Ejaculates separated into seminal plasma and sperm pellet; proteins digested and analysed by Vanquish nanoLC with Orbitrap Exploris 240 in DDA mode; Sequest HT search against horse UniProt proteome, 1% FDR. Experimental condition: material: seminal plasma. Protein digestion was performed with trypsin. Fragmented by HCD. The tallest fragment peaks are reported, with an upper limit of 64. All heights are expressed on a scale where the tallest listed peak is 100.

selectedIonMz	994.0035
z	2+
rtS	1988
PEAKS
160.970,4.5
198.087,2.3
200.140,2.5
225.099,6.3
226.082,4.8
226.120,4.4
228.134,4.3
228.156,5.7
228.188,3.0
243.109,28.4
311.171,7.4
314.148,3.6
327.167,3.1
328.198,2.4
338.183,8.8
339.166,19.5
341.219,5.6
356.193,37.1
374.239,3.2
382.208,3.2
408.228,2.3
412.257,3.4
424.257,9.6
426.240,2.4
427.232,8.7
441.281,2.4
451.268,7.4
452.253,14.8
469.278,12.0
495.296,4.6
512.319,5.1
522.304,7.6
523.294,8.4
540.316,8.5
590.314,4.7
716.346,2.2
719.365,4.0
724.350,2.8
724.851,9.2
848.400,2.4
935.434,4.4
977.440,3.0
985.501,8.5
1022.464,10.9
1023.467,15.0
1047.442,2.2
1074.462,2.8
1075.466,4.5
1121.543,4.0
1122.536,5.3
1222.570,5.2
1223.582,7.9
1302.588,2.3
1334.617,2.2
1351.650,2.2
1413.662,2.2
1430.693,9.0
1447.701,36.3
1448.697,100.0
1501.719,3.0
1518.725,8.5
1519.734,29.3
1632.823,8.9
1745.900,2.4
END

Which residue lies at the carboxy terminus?
It is lysine (K).

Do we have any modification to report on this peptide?
Negative.

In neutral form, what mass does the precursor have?
1985.992 Da, found by subtracting 1.00728 from the m/z and multiplying the difference by 2.

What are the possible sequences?
QNLLAPQTVSSEETDNLK [secure]

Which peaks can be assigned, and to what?
356.193 → b3
1447.701 → y13
243.109 → b2
339.166 → b3-NH3
452.253 → b4-NH3
469.278 → b4
1022.464 → y9
338.183 → b3-H2O
985.501 → p-NH3^2
1518.725 → y14
540.316 → b5
523.294 → b5-NH3
522.304 → b5-H2O
451.268 → b4-H2O
225.099 → b2-H2O
341.219 → internal-NLL
1222.570 → y11
512.319 → a5
226.082 → b2-NH3
590.314 → y5
935.434 → y8
226.120 → internal-PQ
228.134 → internal-NL
1121.543 → y10
719.365 → y6
412.257 → internal-NLLA
374.239 → y3
327.167 → internal-PQT
1501.719 → y14-NH3
724.350 → y13^2
200.140 → internal-NL-CO
328.198 → a3
441.281 → a4
848.400 → y7